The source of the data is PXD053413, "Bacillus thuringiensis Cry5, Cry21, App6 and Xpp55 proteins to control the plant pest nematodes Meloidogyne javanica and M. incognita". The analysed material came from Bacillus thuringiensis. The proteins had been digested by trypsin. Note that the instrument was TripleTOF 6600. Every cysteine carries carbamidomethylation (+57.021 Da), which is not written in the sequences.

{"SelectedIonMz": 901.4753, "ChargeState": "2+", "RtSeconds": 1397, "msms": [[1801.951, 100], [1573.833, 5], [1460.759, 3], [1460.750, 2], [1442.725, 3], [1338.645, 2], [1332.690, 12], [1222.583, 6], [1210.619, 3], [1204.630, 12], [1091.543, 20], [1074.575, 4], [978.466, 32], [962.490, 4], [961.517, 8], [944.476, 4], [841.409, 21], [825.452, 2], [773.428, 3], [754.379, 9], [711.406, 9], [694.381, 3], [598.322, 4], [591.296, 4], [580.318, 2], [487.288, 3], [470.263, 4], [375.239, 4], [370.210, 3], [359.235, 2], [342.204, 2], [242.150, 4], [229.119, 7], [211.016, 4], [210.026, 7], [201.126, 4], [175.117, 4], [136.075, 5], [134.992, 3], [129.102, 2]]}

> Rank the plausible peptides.
1. VELQQLIHSYSETVR: confident, 99%

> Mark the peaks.
Imm-Y (136.075), y1 (175.117), a2 (201.126), b2 (229.119), internal LQ (242.150), b3 (342.204), internal LQQ (370.210), y3 (375.239), b4 (470.263), b5-H2O (580.318), b5 (598.322), b6-NH3 (694.381), b6 (711.406), y6 (754.379), y7 (841.409), y8 (978.466), y9 (1091.543), y10 (1204.630), y11 (1332.690), y12-H2O (1442.725), y12 (1460.750), y13 (1573.833), prec (1801.951)

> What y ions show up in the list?
y1, y3, y6, y7, y8, y9, y10, y11, y12 and y13.

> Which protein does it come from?
Pesticidal crystal protein Cry5Ba (cry5Ba, Q45712), residues 270 to 284; number of other genes with the same peptide: 1.

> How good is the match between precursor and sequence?
That is an error of -0.5 ppm, since the calculated m/z is 901.4758.